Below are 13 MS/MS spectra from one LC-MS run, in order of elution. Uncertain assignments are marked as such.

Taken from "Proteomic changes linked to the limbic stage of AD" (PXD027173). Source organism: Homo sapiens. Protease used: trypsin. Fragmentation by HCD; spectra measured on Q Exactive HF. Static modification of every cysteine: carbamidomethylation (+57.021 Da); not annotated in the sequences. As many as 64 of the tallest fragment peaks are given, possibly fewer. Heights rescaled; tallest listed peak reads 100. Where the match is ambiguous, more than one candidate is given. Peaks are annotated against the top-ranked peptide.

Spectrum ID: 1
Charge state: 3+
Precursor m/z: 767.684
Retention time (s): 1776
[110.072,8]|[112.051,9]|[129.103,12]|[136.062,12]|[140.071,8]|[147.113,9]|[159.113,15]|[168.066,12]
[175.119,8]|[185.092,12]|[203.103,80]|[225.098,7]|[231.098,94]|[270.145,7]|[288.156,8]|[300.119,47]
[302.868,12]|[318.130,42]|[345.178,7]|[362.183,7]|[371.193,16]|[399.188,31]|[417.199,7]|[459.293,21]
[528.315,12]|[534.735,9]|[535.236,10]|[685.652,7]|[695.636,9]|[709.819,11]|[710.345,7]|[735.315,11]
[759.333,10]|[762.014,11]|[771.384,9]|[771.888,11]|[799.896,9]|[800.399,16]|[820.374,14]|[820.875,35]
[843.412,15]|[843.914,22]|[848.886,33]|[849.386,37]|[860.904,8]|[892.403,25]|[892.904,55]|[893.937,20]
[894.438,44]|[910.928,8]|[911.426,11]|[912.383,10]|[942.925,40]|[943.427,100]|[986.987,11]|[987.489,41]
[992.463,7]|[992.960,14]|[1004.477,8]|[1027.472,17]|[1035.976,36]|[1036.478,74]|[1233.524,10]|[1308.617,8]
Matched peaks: {"147.113": "y1 +K", "459.293": "y4 +PSK", "1308.617": "y12", "820.374": "y15^2+ +PM[+15.9949]S", "848.886": "y16^2+ +G", "892.403": "y17^2+ +S", "942.925": "y18^2+ +T", "992.463": "y19^2+ +V", "1035.976": "y20^2+ +S", "231.098": "b2 +TE", "318.130": "b3 +S", "417.199": "b4 +V", "129.103": "y1-H2O", "528.315": "y5-H3PO4", "771.384": "y15-H3PO4^2+", "799.896": "y16-H3PO4^2+", "843.412": "y17-H3PO4^2+", "893.937": "y18-H3PO4^2+", "910.928": "y18-CH4SO^2+", "986.987": "y20-H3PO4^2+", "1027.472": "y20-NH3^2+", "300.119": "b3-H2O", "399.188": "b4-H2O", "203.103": "a2", "762.014": "prec-NH3^3+", "185.092": "int. SP", "270.145": "int. SVT-H2O", "288.156": "int. SVT", "345.178": "int. VTSG", "771.888": "y15-H3PO4^2+ M+1", "800.399": "y16-H3PO4^2+ M+1", "843.914": "y17-H3PO4^2+ M+1", "849.386": "y16^2+ M+1", "911.426": "y18-CH4SO^2+ M+1", "992.960": "y19^2+ M+1", "1036.478": "y20^2+ M+1"}
Best candidate: TESVTSGPM[+15.9949]SPEGSPSKS[+79.9663]PSKK, likely; alternatively TESVTSGPM[+15.9949]SPEGS[+79.9663]PSKSPSKK, long shot
Measured neutral mass: 2300.030 Da

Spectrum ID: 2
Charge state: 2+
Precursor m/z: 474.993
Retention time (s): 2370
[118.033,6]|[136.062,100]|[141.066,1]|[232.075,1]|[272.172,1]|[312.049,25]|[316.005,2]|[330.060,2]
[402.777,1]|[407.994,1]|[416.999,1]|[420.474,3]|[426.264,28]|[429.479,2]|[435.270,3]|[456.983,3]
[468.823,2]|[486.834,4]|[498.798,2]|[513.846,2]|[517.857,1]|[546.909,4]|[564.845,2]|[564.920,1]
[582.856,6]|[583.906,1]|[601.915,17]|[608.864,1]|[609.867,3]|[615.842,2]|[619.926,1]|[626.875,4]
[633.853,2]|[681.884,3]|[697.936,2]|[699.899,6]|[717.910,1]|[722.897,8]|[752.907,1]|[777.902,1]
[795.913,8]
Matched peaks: none
Best candidate: unassigned
Measured neutral mass: 947.971 Da

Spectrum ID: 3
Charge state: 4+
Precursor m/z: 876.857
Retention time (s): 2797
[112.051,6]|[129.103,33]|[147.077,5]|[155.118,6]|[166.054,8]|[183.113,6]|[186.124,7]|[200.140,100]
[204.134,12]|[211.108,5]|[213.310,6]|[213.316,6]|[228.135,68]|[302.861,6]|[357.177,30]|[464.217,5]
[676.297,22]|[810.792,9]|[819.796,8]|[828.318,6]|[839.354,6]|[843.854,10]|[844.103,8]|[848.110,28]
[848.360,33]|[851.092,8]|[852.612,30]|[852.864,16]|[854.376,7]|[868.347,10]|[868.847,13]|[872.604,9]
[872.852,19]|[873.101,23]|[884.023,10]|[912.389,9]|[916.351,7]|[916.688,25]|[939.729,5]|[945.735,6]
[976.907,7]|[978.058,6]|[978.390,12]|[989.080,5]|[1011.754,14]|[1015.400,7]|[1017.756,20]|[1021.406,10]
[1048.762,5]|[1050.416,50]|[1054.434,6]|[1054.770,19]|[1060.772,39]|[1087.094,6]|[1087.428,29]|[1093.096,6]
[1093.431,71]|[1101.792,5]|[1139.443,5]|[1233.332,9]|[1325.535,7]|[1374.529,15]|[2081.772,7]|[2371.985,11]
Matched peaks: {"204.134": "y2 +GK", "464.217": "y4 +ME", "676.297": "y6 +PD", "854.376": "y15^2+", "916.351": "y24^3+", "978.058": "y26^3+ +GK", "1093.096": "y29^3+ +ESE", "228.135": "b2 +NL", "357.177": "b3 +E", "129.103": "y1-H2O", "186.124": "y2-H2O", "211.108": "b2-NH3", "200.140": "a2", "872.604": "prec-NH3^4+", "872.852": "prec-NH3^4+ M+1", "873.101": "prec-NH3^4+ M+2", "978.390": "y26^3+ M+1"}
Best candidate: NLESEGKPEDEGS[+79.9663]TEDEGKSDEEEKPDMEGK, long shot; alternatively NLES[+79.9663]EGKPEDEGSTEDEGKSDEEEKPDMEGK, long shot; alternatively NLESEGKPEDEGST[+79.9663]EDEGKSDEEEKPDMEGK, long shot
Measured neutral mass: 3503.399 Da

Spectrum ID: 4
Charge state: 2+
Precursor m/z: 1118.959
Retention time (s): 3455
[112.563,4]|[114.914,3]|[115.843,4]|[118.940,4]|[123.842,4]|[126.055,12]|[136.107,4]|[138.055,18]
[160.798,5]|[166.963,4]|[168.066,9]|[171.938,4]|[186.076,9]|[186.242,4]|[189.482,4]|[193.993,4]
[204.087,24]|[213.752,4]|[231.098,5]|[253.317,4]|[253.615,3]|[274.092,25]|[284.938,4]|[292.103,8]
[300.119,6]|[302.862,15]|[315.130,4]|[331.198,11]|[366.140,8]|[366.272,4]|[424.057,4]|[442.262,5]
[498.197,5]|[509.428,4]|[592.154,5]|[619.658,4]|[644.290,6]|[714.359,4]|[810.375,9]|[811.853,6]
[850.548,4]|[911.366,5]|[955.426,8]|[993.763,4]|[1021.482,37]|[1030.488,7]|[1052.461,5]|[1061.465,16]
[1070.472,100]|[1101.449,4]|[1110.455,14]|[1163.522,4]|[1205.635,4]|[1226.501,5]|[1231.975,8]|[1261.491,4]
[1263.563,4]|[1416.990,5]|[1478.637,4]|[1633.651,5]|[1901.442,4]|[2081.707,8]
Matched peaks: {"331.198": "y3 +PSK", "498.197": "y4 +S[+79.9663]", "810.375": "y7 +PSK", "231.098": "b2 +TE", "300.119": "b3-H2O", "644.290": "b7-H2O", "1110.455": "prec-NH3^2+"}
Best candidate: TESVTSGPMSPEGS[+79.9663]PSKS[+79.9663]PSK, long shot; alternatively TES[+79.9663]VTSGPMSPEGSPSKS[+79.9663]PSK, long shot; alternatively TESVTSGPMS[+79.9663]PEGSPSKS[+79.9663]PSK, long shot
Measured neutral mass: 2235.903 Da

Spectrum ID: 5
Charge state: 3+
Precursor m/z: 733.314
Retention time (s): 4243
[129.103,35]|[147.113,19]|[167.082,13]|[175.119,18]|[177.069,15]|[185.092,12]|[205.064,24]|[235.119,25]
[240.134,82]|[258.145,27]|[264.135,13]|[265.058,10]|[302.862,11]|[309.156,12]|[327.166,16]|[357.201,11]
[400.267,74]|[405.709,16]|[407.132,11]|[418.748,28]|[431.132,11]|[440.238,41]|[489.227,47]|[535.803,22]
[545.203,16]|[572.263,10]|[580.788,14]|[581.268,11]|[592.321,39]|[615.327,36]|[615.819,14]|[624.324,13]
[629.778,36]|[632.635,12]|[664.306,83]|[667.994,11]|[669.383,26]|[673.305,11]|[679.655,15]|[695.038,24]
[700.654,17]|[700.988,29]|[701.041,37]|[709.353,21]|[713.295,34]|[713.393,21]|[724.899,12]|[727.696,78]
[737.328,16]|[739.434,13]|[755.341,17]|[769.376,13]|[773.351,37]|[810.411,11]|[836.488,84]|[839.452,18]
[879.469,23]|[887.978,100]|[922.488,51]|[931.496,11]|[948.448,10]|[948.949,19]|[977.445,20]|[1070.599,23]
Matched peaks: {"175.119": "y1 +R", "400.267": "y3 +PK", "713.393": "y6 +PTD", "357.201": "y6^2+", "977.445": "y8 +PS[+79.9663]", "489.227": "y8^2+", "581.268": "y10^2+ +PS", "713.295": "y12^2+ +PS[+79.9663]", "205.064": "b2 +M[+15.9949]G", "773.351": "b8", "879.469": "y8-H3PO4", "440.238": "y8-H3PO4^2+", "572.263": "y10-H2O^2+", "664.306": "y12-H3PO4^2+", "769.376": "y14-H3PO4^2+", "948.448": "y18-H3PO4^2+", "545.203": "b6-H2O", "709.353": "b8-CH4SO", "755.341": "b8-H2O", "177.069": "a2", "700.654": "prec-H3PO4^3+", "700.988": "prec-H3PO4^3+ M+1", "948.949": "y18-H3PO4^2+ M+1"}
Best candidate: M[+15.9949]GPSSSPIPS[+79.9663]PSPS[+79.9663]PTDPKR, toss-up; alternatively M[+15.9949]GPSSSPIPSPS[+79.9663]PS[+79.9663]PTDPKR, long shot
Measured neutral mass: 2196.920 Da

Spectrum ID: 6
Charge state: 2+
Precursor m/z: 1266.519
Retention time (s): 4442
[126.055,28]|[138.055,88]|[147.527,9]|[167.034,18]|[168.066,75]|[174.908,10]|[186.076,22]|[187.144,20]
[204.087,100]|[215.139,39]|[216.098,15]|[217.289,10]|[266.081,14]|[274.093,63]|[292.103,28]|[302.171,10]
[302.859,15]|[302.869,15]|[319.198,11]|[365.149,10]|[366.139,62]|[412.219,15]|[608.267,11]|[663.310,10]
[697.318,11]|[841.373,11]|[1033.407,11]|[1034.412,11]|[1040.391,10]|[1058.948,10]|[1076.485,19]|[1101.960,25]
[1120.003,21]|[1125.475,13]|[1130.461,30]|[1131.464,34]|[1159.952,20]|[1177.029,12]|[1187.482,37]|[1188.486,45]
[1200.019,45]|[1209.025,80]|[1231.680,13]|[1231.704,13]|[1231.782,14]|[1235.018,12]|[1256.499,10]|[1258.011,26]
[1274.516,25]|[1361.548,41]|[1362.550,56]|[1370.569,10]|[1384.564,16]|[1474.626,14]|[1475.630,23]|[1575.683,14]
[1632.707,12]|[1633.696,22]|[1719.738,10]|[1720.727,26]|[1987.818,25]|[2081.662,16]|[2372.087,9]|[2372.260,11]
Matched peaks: {"266.081": "y2 +SC", "365.149": "y3 +V", "1033.407": "y9", "1130.461": "y10 +P", "1187.482": "y11 +G", "1274.516": "y12 +S", "1361.548": "y13 +S", "1474.626": "y14 +L", "1575.683": "y15 +T", "1632.707": "y16 +G", "1719.738": "y17 +S", "215.139": "b2 +TL", "302.171": "b3 +S", "1256.499": "y12-H2O", "412.219": "b4-H2O", "1040.391": "b10-H2O", "1384.564": "b14-H2O", "1125.475": "b22-NH3^2+", "187.144": "a2", "1258.011": "prec-NH3^2+", "1034.412": "y9 M+1", "1131.464": "y10 M+1", "1188.486": "y11 M+1", "1362.550": "y13 M+1", "1475.630": "y14 M+1"}
Best candidate: TLSQS[+79.9663]SESGTLSSGPPGHTM[+15.9949]EVSC, toss-up; alternatively TLSQSS[+79.9663]ESGTLSSGPPGHTM[+15.9949]EVSC, long shot
Measured neutral mass: 2531.023 Da

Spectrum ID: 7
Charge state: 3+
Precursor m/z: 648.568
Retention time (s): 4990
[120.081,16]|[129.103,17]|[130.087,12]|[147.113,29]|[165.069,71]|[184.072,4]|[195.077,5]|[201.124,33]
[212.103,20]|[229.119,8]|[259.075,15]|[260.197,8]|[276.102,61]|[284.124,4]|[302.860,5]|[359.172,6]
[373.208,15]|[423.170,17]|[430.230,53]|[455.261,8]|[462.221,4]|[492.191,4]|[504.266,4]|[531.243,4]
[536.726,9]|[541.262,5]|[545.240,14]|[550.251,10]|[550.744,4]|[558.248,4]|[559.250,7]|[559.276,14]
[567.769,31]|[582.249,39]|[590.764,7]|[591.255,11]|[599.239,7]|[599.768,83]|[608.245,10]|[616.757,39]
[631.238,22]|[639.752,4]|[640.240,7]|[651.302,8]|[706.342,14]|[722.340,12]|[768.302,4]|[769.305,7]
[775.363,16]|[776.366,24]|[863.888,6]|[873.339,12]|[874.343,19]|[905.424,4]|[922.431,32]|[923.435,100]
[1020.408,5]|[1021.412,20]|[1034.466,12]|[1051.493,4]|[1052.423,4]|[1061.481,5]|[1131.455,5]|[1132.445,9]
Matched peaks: {"147.113": "y1 +K", "260.197": "y2 +I", "504.266": "y4 +ED", "651.302": "y5 +M[+15.9949]", "722.340": "y6 +A", "229.119": "b2 +DI", "129.103": "y1-H2O", "130.087": "y1-NH3", "201.124": "a2"}
Best candidate: DIGS[+79.9663]ES[+79.9663]TEDQAM[+15.9949]EDIK, long shot; alternatively DIGS[+79.9663]EST[+79.9663]EDQAM[+15.9949]EDIK, long shot; alternatively DIGSES[+79.9663]T[+79.9663]EDQAM[+15.9949]EDIK, long shot
Measured neutral mass: 1942.682 Da

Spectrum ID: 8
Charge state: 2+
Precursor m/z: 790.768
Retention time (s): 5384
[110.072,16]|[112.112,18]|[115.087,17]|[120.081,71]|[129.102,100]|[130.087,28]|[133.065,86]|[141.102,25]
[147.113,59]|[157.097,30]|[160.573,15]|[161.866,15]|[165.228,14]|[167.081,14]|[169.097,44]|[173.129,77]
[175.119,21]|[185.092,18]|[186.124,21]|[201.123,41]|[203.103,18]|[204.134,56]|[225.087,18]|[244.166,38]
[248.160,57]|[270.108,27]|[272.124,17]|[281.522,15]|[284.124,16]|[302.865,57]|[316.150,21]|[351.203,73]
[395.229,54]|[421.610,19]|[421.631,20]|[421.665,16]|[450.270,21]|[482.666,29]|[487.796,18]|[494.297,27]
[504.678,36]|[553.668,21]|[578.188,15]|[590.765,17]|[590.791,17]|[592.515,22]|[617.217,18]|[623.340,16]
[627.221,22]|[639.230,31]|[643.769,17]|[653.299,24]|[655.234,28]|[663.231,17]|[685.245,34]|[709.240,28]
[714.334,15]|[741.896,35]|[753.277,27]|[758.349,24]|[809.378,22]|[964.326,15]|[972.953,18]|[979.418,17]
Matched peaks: none
Best candidate: unidentified
Measured neutral mass: 1579.521 Da

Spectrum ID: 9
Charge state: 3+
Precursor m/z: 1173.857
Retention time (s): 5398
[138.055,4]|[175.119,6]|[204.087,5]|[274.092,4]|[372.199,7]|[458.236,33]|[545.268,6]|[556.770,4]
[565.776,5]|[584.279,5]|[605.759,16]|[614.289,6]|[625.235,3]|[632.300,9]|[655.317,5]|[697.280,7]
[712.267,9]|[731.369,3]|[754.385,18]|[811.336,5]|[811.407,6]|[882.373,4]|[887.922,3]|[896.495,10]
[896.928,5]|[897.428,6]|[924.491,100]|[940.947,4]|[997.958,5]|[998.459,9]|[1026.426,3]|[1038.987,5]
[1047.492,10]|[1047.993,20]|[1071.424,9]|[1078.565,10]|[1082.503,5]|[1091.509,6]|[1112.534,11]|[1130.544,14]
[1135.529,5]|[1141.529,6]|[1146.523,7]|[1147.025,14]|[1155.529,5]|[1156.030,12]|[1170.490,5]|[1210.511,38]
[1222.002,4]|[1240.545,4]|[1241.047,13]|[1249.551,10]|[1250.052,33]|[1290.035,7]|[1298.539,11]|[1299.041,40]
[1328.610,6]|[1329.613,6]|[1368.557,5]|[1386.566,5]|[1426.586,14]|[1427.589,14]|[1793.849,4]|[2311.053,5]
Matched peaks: {"175.119": "y1 +R", "458.236": "y4 +PGE", "625.235": "y5 +S[+79.9663]", "712.267": "y6 +S", "811.336": "y7 +V", "882.373": "y8 +A", "1026.426": "y10 +GS", "1210.511": "y12 +PS", "605.759": "y12^2+", "1426.586": "y14 +SE", "1298.539": "y27^2+", "372.199": "b4", "584.279": "b6 +PD", "655.317": "b7 +A", "754.385": "b8 +V", "811.407": "b9 +G", "924.491": "b10 +L", "1078.565": "b12 +PG", "896.928": "b20^2+", "997.958": "b22^2+ +SD", "1047.492": "b23^2+ +V", "1155.529": "b25^2+ +SE", "614.289": "y6-H3PO4", "1112.534": "y12-H3PO4", "556.770": "y12-H3PO4^2+", "1328.610": "y14-H3PO4", "1249.551": "y27-H3PO4^2+", "1290.035": "y27-NH3^2+", "887.922": "b20-H2O^2+", "1038.987": "b23-NH3^2+", "1082.503": "b24-NH3^2+", "1146.523": "b25-H2O^2+", "1147.025": "b25-NH3^2+", "896.495": "a10", "897.428": "b20^2+ M+1", "998.459": "b22^2+ M+1", "1047.993": "b23^2+ M+1", "1156.030": "b25^2+ M+1", "1329.613": "y14-H3PO4 M+1", "1427.589": "y14 M+1"}
Best candidate: SAGRPDAVGLPGPGGSEDTASDVSEPSGSAVSS[+79.9663]PGER, likely; alternatively SAGRPDAVGLPGPGGSEDTASDVSEPSGSAVS[+79.9663]SPGER, long shot
Measured neutral mass: 3518.549 Da

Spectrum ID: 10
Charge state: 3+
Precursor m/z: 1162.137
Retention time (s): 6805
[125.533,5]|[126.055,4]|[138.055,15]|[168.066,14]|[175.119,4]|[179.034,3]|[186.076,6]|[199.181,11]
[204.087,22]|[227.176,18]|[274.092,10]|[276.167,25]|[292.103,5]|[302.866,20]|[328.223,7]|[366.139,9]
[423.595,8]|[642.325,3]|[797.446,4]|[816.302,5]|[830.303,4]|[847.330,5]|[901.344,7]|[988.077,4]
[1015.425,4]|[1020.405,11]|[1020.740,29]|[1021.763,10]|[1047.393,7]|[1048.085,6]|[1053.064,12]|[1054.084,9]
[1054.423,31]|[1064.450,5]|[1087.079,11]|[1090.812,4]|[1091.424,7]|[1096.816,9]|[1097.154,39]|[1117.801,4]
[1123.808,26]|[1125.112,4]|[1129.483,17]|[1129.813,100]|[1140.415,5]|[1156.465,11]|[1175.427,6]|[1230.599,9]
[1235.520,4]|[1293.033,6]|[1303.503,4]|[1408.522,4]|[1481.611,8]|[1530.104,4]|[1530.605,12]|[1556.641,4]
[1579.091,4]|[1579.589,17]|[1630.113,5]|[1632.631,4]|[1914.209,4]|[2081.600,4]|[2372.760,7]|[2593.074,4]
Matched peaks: {"175.119": "y1 +R", "276.167": "y2 +T", "830.303": "y7", "901.344": "y8 +A", "816.302": "y14^2+", "1140.415": "y19^2+", "1408.522": "y23^2+", "1579.091": "y26^2+ +PDE", "1053.064": "y26^3+", "227.176": "b2 +LL", "328.223": "b3 +T", "847.330": "y15-H3PO4^2+", "1091.424": "y19-H3PO4^2+", "1530.104": "y26-H3PO4^2+", "199.181": "a2", "1129.483": "prec-H3PO4^3+", "1156.465": "prec-NH3^3+", "1530.605": "y26-H3PO4^2+ M+1"}
Best candidate: LLTPDEIKQS[+79.9663]PDEFCHSDFEDASQGS[+79.9663]DTR, toss-up; alternatively LLTPDEIKQS[+79.9663]PDEFCHSDFEDAS[+79.9663]QGSDTR, toss-up
Measured neutral mass: 3483.389 Da

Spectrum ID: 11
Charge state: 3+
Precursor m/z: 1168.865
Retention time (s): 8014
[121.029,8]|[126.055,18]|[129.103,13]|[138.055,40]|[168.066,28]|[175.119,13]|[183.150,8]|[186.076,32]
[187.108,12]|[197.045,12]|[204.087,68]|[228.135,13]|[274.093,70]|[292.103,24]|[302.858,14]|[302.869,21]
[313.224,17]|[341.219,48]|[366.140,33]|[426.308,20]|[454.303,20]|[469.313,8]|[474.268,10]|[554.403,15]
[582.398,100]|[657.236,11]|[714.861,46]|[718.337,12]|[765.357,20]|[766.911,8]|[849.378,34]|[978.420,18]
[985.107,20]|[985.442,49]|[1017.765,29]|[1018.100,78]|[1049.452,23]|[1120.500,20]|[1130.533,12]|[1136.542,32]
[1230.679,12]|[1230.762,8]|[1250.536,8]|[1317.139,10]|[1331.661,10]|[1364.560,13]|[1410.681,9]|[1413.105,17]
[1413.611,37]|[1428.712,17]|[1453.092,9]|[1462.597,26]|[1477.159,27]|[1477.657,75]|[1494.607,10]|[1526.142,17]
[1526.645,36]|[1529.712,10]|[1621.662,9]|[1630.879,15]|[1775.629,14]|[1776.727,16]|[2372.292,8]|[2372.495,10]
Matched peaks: {"175.119": "y1 +R", "474.268": "y4 +EAV", "718.337": "y6 +ED", "849.378": "y7 +M", "978.420": "y8 +E", "1049.452": "y9 +A", "1120.500": "y10 +A", "1364.560": "y12 +DE", "1775.629": "y15 +S[+79.9663]DE", "469.313": "b5", "582.398": "b6 +L", "1230.679": "b14", "1630.879": "b18", "1776.727": "y16-H3PO4", "1413.105": "y28-H3PO4^2+", "1453.092": "y28-H2O^2+", "554.403": "a6", "228.135": "int. LGG", "341.219": "int. LGGL", "366.140": "int. VVS[+79.9663]", "1413.611": "y28-H3PO4^2+ M+1"}
Best candidate: KLGGLLPPGGEGGPEATVVS[+79.9663]DEDEAAEMEDEAVR, very likely
Theoretical neutral mass: 3503.5651 Da
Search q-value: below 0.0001
Measured neutral mass: 3503.573 Da
Order taken from the database: K1-L5, P7-P14, E15-V18, S20-E22, D23-E24, E29-D30, E31-V33

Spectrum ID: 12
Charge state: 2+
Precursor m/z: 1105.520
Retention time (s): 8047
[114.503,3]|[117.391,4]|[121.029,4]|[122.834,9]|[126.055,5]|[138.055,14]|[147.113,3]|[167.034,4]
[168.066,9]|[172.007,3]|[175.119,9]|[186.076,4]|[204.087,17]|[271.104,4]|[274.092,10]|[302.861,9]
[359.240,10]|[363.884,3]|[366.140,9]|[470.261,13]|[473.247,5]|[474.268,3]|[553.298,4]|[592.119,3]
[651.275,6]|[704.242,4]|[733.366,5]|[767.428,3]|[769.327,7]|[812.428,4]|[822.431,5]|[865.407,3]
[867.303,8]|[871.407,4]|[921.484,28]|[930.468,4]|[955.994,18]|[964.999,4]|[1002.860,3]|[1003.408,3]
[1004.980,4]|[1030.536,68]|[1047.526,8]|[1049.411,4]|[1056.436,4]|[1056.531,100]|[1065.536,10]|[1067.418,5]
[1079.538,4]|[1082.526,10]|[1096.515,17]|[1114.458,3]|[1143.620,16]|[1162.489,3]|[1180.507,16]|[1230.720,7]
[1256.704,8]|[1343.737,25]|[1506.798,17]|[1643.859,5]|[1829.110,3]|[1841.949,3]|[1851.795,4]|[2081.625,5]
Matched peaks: {"175.119": "y1 +R", "359.240": "y3 +AL", "474.268": "y4 +D", "733.366": "y6 +QM", "1030.536": "y9 +PSL", "1143.620": "y10 +L", "1256.704": "y11 +L", "1343.737": "y12 +S", "1506.798": "y13 +Y", "1643.859": "y14 +H", "822.431": "y14^2+", "1841.949": "y16 +PT", "921.484": "y16^2+", "1004.980": "y17^2+ +S[+79.9663]", "704.242": "b6", "867.303": "b7 +Y", "1067.418": "b9 +SL", "1180.507": "b10 +L", "1851.795": "b16", "955.994": "y17-H3PO4^2+", "271.104": "b3-H3PO4", "769.327": "b7-H3PO4", "1049.411": "b9-H2O", "1082.526": "b10-H3PO4", "1162.489": "b10-H2O", "1056.531": "prec-H3PO4^2+", "1096.515": "prec-H2O^2+"}
Best candidate: SNS[+79.9663]PTHYSLLPSLQMDALR, very likely; alternatively S[+79.9663]NSPTHYSLLPSLQMDALR, long shot
Theoretical neutral mass: 2209.0239 Da
Measured neutral mass: 2209.025 Da
Order taken from the database: S1-N2, P4-T5, P11-L13, Q14-M15, A17-L18

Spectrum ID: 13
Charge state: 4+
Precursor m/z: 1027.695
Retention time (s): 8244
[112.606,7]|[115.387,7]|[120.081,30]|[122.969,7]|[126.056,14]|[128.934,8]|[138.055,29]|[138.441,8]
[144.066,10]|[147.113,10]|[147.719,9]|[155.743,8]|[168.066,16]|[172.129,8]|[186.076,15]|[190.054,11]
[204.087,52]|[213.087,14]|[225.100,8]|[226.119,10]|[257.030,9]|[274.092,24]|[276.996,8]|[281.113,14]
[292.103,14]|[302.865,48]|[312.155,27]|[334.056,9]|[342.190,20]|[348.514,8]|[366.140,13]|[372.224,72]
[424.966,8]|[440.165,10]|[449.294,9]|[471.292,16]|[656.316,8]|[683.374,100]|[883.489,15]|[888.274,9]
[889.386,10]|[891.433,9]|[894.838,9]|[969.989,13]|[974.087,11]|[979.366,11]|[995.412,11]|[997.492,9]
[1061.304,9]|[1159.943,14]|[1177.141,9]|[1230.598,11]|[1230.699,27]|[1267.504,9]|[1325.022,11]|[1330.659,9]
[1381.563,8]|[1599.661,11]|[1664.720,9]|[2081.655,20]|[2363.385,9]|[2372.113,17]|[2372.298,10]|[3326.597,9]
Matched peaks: {"147.113": "y1 +K", "372.224": "y3 +PQ", "471.292": "y4 +V", "683.374": "y6 +PD", "342.190": "y6^2+", "883.489": "y8 +SI", "1267.504": "y22^2+", "1325.022": "y23^2+ +D", "1330.659": "b12", "312.155": "int. VPD", "120.081": "imm. F"}
Best candidate: VEQPVPDHSELVEDSS[+79.9663]PDSEPVDLFS[+79.9663]DDSIPDVPQK, long shot; alternatively VEQPVPDHSELVEDSS[+79.9663]PDS[+79.9663]EPVDLFSDDSIPDVPQK, long shot; alternatively VEQPVPDHSELVEDS[+79.9663]S[+79.9663]PDSEPVDLFSDDSIPDVPQK, long shot; alternatively VEQPVPDHSELVEDSSPDS[+79.9663]EPVDLFS[+79.9663]DDSIPDVPQK, long shot
Measured neutral mass: 4106.751 Da